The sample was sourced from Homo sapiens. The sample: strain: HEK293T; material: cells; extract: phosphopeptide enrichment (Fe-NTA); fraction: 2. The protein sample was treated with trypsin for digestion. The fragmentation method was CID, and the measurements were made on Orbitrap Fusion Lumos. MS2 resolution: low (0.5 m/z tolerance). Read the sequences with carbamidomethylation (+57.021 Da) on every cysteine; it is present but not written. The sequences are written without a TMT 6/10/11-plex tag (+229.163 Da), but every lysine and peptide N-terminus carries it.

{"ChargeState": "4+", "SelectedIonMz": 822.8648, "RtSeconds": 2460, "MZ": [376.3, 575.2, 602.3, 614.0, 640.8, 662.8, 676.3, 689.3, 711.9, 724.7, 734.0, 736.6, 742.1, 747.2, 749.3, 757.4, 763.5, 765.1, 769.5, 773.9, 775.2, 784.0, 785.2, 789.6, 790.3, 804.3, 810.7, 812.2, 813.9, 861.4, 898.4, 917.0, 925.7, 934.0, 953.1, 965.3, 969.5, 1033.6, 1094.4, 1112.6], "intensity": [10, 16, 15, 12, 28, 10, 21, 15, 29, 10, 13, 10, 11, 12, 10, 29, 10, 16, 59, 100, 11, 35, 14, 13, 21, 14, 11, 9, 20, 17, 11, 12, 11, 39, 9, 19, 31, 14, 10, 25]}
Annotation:
y1 +K	376.3
y3 +PE	602.3
y7²⁺	711.9
y9²⁺ +NA	804.3
y12²⁺ +SEN	969.5
y14²⁺ +GA	1033.6
b3 +TED	575.2
b7	965.3
b8 +E	1094.4
b11²⁺ +EGA	676.3
b13²⁺ +SE	784.0
b15²⁺ +NN	898.4
b16²⁺ +A	934.0
b17²⁺ +K	1112.6
y7-H3PO4²⁺	662.8
a6	790.3
b5 or y14³⁺	689.3
b13-H2O²⁺ or y16³⁺	775.2
y10²⁺ or y18-H2O³⁺	861.4
Candidates:
* TEDGGEFEEGASENNAKES[Phospho]S[Phospho]PEK 99%
Modified residues: phosphorylation on S19 and phosphorylation on S20
Monoisotopic mass: 3287.4365 Da
Cleavages seen: 12 of 22
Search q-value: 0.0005
Taxon: Homo sapiens
Observed mass: 3287.430 Da